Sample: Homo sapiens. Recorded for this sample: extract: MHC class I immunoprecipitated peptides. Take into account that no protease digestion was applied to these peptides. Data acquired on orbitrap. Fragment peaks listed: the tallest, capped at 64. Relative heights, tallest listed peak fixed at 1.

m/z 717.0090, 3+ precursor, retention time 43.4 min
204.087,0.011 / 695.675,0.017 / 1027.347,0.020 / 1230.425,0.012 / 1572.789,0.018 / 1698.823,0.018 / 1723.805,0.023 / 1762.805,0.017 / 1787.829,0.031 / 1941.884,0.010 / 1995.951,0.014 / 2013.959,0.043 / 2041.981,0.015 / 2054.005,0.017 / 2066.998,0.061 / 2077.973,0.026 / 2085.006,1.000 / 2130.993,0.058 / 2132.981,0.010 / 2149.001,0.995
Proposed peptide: (+42.01)-STRSVSSSSYRRM(+15.99)FGGPGTA
Match probability: 60%
Measured neutral mass: 2148.005 Da
Peaks accounted for: prec-CH4SO^3+ = 695.675 | y17-CH4SO = 1698.823 | y17 = 1762.805 | b16-NH3 = 1787.829 | b18-NH3 = 1941.884 | b19-CH4SO = 1995.951 | b19-H2O = 2041.981 | prec = 2149.001